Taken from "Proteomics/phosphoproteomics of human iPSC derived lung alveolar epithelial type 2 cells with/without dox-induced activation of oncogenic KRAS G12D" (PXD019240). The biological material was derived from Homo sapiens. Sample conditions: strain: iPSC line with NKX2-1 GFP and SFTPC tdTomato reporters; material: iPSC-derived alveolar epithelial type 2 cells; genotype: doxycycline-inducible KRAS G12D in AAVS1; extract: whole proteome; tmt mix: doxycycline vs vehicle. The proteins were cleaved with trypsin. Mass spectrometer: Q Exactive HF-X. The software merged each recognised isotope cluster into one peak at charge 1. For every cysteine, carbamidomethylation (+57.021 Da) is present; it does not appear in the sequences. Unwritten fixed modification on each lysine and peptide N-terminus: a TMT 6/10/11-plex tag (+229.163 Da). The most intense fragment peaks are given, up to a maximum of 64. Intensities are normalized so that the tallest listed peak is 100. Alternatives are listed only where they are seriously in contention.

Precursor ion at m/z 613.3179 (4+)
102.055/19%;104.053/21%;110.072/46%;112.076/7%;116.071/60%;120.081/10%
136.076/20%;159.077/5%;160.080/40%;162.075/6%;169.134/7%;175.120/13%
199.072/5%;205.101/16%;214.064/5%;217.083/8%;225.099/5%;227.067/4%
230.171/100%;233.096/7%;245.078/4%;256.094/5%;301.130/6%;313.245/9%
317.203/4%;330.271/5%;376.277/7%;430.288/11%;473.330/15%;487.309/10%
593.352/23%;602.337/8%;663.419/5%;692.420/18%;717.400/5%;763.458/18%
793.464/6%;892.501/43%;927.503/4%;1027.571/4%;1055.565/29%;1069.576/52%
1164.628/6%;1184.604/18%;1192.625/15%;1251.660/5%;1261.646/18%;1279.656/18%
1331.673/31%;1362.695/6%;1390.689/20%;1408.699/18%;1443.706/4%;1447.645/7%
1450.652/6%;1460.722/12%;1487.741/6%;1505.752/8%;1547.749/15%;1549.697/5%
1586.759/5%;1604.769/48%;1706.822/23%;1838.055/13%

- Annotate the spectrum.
  116.071 = y1 +P; 473.330 = y2 +K; 717.400 = y4 +DE; 317.203 = b1 +S; 430.288 = b2 +L; 593.352 = b3 +Y; 692.420 = b4 +V; 763.458 = b5 +A; 892.501 = b6 +E; 1055.565 = b7 +Y; 1192.625 = b8 +H; 1279.656 = b9 +S; 1408.699 = b10 +E; 1505.752 = b11 +P; 927.503 = y6-H2O; 1261.646 = b9-H2O; 1390.689 = b10-H2O; 1487.741 = b11-H2O; 1027.571 = a7; 1164.628 = a8; 1251.660 = a9; 602.337 = int DEK; 102.055 = imm(E); 110.072 = imm(H); 136.076 = imm(Y); 230.171 = whole tag

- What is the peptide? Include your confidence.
  SLYVAEYHSEPVEDEKP
Conf.: very high

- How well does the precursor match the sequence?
  Taking 613.3177 as the calculated m/z, the error equals +0.3 ppm.

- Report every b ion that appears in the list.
  b1, b2, b3, b4, b5, b6, b7, b8, b9, b10 and b11.

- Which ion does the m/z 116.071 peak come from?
  The m/z 116.071 peak is y1, meaning the last residue (P), charge 1+.